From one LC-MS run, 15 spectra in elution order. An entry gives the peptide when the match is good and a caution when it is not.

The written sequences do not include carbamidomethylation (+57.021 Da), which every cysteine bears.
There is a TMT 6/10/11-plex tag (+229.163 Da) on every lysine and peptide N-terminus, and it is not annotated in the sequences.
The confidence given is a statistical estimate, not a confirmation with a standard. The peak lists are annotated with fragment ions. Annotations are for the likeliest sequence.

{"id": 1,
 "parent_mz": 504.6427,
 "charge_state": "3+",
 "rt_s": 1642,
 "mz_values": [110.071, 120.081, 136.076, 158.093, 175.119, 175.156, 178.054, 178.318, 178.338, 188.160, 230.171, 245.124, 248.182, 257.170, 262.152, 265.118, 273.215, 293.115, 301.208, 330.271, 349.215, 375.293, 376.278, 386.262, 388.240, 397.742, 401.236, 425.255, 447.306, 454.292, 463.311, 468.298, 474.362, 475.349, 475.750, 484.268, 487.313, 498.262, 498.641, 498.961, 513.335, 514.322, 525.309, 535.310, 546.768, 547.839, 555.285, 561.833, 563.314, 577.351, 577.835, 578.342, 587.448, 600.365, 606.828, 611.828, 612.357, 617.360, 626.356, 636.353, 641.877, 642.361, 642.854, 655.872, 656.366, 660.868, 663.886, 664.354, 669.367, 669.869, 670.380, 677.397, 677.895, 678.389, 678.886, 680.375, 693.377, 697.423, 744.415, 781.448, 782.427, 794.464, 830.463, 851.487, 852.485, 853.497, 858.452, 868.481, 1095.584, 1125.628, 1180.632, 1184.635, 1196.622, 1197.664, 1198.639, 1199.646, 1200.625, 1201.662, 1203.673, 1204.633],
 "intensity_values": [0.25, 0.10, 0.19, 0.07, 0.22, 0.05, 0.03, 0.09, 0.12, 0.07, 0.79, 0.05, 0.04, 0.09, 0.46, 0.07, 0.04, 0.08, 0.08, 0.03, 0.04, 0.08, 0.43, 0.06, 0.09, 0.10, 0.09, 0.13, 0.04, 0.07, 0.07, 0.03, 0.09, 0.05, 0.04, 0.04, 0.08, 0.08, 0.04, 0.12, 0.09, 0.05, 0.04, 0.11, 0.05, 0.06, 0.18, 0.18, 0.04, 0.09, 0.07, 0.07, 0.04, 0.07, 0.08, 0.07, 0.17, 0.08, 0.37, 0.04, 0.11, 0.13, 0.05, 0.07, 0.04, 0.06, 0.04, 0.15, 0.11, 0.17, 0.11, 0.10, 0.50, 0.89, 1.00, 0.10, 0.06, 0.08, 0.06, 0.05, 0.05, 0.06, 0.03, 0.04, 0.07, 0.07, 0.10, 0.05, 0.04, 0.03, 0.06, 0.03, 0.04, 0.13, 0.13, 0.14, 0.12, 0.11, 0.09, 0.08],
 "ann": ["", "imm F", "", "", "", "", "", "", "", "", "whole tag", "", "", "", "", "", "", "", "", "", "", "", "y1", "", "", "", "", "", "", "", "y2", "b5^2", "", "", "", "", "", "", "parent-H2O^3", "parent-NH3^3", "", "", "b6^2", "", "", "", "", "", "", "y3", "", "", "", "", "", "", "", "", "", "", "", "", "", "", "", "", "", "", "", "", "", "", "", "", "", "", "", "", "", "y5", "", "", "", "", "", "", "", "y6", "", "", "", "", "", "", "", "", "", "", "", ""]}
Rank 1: GKSGFNSK (low)

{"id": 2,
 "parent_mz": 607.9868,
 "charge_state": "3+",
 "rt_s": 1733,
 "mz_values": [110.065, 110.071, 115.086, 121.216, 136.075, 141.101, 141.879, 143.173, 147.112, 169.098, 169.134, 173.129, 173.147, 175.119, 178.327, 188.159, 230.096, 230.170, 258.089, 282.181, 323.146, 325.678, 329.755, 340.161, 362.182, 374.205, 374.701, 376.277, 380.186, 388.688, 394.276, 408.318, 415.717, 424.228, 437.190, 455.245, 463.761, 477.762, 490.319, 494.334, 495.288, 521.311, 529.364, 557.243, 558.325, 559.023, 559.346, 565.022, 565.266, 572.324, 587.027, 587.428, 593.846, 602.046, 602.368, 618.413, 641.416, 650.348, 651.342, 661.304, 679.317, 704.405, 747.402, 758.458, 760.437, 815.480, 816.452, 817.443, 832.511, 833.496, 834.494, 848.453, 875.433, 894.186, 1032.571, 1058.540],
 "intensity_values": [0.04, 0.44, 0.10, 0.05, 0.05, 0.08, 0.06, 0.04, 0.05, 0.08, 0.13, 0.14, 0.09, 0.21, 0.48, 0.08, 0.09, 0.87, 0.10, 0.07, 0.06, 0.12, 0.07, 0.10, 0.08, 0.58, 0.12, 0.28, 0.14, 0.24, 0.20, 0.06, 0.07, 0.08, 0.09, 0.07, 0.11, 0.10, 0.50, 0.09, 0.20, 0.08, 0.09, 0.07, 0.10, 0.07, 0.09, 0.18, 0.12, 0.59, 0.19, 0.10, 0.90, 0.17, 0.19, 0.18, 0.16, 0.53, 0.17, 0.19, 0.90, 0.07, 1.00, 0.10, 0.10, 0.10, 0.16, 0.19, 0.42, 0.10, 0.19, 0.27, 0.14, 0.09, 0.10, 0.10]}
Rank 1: no confident match

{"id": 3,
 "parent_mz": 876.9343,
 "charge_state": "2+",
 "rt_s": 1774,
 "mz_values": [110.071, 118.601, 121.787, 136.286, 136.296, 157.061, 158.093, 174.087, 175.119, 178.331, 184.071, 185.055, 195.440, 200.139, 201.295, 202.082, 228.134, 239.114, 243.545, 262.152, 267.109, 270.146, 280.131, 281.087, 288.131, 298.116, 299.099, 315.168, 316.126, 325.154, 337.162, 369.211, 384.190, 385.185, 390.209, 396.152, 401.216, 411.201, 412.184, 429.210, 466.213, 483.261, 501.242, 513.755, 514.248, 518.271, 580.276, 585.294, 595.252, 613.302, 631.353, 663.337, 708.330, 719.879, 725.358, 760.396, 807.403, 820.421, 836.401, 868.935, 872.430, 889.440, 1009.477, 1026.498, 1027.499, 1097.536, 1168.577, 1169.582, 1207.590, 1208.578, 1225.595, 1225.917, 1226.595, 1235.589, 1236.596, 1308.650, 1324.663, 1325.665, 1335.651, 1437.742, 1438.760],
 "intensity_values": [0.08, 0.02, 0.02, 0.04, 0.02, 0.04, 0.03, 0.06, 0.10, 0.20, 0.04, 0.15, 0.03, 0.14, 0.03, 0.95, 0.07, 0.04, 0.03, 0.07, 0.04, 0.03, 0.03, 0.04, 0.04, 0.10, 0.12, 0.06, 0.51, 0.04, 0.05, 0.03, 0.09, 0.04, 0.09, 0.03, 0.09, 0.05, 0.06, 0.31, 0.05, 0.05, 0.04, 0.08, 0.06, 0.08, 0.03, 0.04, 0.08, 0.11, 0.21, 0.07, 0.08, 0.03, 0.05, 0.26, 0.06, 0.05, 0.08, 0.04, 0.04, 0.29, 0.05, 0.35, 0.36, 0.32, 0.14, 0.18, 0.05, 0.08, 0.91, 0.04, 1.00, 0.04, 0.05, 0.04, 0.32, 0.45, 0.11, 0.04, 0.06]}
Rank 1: unassigned

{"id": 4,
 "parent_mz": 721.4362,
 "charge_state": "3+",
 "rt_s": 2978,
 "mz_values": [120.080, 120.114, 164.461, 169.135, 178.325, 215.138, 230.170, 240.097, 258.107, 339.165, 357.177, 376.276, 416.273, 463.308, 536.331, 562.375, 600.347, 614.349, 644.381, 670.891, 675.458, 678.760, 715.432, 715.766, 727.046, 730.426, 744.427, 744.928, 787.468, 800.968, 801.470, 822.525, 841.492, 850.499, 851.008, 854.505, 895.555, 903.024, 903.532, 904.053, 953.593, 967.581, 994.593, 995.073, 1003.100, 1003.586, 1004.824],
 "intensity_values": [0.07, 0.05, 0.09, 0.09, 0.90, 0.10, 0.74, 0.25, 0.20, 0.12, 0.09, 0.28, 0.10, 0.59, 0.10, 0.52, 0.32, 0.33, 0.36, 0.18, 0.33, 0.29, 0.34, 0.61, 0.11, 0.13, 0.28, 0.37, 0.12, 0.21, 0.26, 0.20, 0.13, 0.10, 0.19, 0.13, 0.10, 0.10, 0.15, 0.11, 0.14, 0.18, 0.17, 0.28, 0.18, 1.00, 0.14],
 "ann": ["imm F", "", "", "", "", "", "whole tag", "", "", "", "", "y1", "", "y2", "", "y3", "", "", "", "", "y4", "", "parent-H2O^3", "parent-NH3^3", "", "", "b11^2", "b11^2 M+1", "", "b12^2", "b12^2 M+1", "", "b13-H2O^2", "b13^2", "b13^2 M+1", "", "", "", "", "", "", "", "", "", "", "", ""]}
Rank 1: QRVLLFTDDVALVSK (fairly high)
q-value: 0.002 | Protein match: Intermembrane lipid transfer protein VPS13C (VPS13C, Q709C8) | Position in protein: 3059-3073

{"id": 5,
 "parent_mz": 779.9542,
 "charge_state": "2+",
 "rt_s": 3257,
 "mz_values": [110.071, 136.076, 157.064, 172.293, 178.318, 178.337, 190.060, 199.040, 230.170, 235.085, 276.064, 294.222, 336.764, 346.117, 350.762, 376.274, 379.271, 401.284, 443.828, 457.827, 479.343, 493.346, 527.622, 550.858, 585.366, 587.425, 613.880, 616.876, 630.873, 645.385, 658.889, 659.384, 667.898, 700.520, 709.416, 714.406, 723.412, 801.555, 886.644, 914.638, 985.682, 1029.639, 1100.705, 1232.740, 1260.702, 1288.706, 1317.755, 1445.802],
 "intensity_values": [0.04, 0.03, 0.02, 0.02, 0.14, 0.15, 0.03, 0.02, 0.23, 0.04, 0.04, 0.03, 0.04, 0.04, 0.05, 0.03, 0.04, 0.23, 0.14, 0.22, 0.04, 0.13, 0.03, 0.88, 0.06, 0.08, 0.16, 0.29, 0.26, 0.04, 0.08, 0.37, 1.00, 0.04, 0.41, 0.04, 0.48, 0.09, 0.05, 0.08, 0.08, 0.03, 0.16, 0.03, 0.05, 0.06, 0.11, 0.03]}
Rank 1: unassigned

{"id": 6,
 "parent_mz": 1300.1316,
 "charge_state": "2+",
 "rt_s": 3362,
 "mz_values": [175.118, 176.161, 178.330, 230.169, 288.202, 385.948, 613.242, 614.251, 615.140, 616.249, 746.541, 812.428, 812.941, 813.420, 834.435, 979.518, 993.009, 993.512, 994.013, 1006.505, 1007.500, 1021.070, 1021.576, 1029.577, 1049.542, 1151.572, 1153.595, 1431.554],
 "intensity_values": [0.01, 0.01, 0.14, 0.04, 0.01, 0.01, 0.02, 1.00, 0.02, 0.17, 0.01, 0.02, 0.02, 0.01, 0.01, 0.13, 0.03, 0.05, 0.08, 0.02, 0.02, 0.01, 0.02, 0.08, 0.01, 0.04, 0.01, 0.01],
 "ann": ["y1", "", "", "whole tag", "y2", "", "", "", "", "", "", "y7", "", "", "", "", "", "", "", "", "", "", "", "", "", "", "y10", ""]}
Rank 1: FLFETDFSDDPMLPSPDQLR (low)

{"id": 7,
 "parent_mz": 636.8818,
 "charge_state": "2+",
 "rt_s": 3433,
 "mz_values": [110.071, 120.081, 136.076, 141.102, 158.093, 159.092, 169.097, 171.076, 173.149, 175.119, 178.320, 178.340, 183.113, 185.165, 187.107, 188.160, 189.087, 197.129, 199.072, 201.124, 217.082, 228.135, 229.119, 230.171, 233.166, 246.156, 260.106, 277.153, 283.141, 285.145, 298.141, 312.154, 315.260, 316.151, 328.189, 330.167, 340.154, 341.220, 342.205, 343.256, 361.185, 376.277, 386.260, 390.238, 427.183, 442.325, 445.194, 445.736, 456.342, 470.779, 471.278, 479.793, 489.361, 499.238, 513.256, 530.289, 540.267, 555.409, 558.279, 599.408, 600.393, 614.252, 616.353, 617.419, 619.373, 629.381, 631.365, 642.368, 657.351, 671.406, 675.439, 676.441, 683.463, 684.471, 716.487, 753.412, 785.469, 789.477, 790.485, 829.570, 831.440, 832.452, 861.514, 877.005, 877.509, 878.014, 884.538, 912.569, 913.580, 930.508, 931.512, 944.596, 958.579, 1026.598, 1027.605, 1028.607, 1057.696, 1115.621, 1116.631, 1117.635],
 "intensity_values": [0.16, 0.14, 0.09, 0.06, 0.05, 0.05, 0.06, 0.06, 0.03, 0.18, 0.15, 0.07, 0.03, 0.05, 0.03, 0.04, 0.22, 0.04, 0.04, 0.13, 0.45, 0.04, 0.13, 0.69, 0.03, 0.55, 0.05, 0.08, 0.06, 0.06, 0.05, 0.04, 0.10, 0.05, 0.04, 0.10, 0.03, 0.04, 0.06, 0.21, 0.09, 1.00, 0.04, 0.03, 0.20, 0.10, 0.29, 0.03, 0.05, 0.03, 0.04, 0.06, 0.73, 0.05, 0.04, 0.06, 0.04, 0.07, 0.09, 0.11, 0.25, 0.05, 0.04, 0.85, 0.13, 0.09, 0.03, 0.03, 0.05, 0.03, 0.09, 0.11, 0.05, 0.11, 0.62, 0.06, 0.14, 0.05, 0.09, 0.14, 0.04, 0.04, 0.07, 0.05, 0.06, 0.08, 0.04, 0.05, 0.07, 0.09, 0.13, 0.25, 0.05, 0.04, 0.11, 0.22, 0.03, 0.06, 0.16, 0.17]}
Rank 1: not identified

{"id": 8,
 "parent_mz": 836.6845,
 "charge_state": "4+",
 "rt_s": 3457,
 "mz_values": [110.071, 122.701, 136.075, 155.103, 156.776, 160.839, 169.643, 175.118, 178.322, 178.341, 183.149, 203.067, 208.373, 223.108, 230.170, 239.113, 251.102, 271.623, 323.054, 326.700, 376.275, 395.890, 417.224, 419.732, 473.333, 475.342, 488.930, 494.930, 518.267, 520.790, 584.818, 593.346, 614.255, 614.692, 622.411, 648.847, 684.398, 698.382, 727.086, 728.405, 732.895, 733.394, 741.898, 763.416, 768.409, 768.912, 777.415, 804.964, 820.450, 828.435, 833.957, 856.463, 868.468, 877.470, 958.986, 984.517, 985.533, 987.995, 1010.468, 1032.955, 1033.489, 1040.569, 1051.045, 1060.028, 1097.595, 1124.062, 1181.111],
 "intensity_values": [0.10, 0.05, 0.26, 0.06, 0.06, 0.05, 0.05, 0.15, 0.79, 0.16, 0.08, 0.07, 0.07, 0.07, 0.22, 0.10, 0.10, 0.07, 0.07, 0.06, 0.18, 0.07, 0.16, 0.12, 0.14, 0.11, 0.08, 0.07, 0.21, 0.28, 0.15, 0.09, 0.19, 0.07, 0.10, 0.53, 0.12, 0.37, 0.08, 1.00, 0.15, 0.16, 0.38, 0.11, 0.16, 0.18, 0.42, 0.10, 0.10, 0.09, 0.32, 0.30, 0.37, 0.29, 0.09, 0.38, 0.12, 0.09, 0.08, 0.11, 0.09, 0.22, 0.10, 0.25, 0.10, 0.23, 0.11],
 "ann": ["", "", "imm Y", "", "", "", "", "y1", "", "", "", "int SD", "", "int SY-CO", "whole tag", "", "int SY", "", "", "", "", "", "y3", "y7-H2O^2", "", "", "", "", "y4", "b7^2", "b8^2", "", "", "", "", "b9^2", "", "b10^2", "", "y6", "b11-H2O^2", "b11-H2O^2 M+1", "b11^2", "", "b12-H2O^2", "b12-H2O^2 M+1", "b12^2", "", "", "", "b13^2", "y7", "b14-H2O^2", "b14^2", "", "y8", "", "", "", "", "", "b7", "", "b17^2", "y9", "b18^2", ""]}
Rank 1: RQPNISDQQVSALSYSDQIQQPLTNQR (high)
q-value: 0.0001 | Protein match: Isoform 1 of Dual specificity tyrosine-phosphorylation-regulated kinase 1A (DYRK1A, Q13627-2) | Position in protein: 44-70

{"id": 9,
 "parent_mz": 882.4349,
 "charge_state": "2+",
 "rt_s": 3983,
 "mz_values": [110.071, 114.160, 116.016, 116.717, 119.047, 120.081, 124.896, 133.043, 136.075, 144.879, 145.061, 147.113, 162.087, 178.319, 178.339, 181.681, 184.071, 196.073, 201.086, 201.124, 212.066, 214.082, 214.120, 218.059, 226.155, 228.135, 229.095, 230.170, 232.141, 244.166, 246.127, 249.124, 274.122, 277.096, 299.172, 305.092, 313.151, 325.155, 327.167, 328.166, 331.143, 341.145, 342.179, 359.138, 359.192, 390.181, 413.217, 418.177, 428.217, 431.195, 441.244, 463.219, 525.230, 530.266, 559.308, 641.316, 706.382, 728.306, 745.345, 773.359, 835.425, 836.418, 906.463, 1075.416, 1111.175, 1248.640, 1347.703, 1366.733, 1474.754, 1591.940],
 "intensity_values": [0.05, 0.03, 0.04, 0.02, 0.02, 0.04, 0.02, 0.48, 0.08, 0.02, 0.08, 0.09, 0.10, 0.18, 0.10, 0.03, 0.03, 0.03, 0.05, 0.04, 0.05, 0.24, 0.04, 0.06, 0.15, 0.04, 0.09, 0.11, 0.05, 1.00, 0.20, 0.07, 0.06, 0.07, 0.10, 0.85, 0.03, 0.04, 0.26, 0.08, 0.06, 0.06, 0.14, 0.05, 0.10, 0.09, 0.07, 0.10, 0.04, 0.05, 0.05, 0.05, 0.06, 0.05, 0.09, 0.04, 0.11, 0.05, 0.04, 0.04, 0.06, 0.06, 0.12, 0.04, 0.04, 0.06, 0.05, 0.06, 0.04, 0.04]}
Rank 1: not identified

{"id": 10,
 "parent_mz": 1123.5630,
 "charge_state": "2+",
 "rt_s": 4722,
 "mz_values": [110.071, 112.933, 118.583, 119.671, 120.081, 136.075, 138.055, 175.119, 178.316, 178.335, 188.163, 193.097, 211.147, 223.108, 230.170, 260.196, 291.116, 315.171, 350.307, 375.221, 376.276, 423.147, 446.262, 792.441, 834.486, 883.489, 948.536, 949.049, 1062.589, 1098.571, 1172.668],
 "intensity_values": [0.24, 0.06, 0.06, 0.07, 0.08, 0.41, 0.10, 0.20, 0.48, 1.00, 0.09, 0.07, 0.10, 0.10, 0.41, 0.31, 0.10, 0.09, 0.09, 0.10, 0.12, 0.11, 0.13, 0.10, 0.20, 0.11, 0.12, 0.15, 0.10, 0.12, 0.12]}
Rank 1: unassigned

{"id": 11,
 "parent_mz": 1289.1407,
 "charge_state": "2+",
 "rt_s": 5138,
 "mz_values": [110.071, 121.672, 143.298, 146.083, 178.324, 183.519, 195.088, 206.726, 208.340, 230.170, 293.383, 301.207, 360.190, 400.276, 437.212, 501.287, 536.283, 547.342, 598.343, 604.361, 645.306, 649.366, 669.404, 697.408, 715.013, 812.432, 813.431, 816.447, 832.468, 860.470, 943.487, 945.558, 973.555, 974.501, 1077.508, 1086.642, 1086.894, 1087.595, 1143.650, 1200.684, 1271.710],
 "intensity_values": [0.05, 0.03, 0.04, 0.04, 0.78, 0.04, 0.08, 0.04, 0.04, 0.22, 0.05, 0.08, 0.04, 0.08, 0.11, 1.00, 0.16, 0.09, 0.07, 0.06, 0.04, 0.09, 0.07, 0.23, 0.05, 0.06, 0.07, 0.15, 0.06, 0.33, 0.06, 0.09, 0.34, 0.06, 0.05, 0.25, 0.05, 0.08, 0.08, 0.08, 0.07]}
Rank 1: unassigned

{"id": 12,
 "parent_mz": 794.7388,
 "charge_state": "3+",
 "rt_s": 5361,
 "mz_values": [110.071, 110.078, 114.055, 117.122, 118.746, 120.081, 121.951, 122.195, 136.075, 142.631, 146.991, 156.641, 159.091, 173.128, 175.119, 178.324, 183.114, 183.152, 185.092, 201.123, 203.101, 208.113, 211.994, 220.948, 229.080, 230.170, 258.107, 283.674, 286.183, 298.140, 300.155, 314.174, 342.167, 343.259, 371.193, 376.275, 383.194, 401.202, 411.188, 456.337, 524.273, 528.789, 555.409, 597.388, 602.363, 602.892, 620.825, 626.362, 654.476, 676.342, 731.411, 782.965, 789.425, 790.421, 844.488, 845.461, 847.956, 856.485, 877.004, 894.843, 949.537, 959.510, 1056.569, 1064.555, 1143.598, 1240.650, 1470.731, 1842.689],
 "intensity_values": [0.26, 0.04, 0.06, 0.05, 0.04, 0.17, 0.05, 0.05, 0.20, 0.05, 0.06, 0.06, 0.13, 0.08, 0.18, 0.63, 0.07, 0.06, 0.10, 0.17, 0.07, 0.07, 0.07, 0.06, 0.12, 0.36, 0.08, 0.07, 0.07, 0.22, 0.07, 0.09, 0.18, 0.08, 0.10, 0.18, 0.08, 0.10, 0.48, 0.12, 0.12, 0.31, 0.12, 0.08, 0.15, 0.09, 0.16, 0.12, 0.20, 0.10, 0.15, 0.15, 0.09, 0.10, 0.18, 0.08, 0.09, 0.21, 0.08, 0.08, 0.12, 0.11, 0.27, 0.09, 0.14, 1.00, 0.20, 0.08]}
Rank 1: unassigned

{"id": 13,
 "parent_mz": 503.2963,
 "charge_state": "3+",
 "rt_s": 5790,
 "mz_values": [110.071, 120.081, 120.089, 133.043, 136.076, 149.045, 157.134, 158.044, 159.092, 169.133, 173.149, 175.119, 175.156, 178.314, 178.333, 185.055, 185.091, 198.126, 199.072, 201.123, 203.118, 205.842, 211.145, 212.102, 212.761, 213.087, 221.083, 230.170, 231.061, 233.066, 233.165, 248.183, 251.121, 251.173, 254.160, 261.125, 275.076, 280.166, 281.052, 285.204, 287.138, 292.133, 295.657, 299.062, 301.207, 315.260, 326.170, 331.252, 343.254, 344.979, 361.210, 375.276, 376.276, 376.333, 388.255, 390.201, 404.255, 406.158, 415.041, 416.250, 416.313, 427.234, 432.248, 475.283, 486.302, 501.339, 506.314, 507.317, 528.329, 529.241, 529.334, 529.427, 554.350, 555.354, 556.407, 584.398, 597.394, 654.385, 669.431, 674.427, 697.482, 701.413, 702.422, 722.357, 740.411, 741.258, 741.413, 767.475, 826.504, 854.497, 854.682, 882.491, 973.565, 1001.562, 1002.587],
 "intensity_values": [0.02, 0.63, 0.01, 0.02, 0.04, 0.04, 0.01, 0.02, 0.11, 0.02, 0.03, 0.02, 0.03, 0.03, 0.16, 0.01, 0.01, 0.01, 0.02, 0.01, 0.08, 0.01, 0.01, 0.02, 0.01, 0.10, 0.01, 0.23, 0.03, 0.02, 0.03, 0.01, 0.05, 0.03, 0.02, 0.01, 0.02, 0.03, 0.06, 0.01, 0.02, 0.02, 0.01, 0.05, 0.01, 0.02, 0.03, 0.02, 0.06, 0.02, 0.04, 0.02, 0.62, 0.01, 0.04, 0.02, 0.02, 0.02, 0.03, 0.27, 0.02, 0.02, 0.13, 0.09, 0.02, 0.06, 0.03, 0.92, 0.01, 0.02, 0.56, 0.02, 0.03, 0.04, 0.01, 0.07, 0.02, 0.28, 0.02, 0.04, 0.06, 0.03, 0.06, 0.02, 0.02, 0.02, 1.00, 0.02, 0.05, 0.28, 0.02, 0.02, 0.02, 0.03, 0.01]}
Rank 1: no confident match

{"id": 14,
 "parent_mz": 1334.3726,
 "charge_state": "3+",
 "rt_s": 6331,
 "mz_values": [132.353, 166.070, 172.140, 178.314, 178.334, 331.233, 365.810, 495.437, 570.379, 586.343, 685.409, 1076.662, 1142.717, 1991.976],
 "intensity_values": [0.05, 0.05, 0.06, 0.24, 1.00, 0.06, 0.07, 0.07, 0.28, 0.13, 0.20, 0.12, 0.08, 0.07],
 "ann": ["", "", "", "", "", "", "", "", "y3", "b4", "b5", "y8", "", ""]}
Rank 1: AGEVVPPAMYQFSQYVCQQTGLQIPQLPAPPK (low)

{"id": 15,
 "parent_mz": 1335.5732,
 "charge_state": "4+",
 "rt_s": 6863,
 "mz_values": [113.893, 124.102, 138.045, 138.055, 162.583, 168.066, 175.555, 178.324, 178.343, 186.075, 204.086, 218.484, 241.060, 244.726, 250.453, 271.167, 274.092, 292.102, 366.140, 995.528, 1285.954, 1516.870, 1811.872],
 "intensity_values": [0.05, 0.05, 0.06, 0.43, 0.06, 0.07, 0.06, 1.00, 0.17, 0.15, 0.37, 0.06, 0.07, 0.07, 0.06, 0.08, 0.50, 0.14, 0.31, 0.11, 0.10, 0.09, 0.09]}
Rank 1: unassigned

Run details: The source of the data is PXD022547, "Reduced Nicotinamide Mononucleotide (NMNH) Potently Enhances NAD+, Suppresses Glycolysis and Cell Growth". Taxonomy: Homo sapiens. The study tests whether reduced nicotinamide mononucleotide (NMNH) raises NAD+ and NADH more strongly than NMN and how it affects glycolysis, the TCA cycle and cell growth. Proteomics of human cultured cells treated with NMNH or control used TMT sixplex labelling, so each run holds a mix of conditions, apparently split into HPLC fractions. Proteins extracted in 8 M urea, reduced, alkylated, trypsin digested 14 h, TMT sixplex labelled, pooled, desalted, HPLC fractionated; nano-LC-MS/MS on Orbitrap Fusion Lumos in data-dependent acquisition. Experimental condition: material: cultured cells. The protease used was trypsin. The measurements used Orbitrap Fusion Lumos as the mass spectrometer and HCD for fragmentation.